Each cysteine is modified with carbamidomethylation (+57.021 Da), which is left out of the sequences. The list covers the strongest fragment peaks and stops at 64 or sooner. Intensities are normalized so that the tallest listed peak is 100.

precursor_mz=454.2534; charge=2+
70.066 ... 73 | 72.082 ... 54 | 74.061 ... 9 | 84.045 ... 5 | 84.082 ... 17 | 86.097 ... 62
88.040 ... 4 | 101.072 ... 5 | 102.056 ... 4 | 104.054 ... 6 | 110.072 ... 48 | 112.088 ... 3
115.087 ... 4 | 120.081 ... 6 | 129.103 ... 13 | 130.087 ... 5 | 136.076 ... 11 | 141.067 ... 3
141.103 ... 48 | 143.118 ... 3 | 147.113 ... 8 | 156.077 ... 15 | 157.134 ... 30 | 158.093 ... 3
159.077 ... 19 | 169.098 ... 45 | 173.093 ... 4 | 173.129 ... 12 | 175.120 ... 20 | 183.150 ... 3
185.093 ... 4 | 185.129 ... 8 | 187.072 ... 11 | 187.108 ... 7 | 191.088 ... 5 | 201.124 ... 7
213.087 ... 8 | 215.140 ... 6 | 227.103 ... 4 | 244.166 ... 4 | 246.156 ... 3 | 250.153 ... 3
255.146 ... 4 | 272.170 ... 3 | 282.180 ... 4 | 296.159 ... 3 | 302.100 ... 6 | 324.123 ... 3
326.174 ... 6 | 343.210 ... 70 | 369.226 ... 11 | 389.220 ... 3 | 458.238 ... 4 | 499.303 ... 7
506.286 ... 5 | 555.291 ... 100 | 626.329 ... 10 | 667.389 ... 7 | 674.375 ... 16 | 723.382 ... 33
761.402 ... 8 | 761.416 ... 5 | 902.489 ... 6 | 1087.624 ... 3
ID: ALPAPDPAR
Est. probability: 0.99
Modified residues: none
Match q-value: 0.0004
From protein: Tyrocidine synthase 3 (tycC3, A0ABY3YY77)
Residues: 1943-1951
Protein's organism: Streptomyces rimosus
Measured neutral mass: 906.492 Da
Residues whose order the peaks leave open: A1-L2
Peak annotations:
- 175.120: y1+
- 246.156: y2+
- 343.210: y3+
- 458.238: y4+
- 555.291: y5+
- 626.329: y6+
- 723.382: y7+
- 185.129: b2+
- 282.180: b3+
- 158.093: y1-NH3+
- 157.134: a2+
- 141.103: int. PA-CO
- 169.098: int. PA
- 185.093: int. PD-CO
- 213.087: int. PD
- 70.066: imm P
- 86.097: imm L/I
- 88.040: imm D
- 112.088: imm R-NH3

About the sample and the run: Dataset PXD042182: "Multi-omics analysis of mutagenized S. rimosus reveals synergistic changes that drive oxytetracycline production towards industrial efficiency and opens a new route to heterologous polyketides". Biological source: Streptomyces rimosus subsp. rimosus. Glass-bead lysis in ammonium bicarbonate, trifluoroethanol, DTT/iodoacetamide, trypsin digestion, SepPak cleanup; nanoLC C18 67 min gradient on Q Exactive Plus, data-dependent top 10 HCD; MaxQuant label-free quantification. Sample conditions: material: cells. Enzyme used for proteolysis: trypsin. Note that fragments of known charge are reported as if singly charged.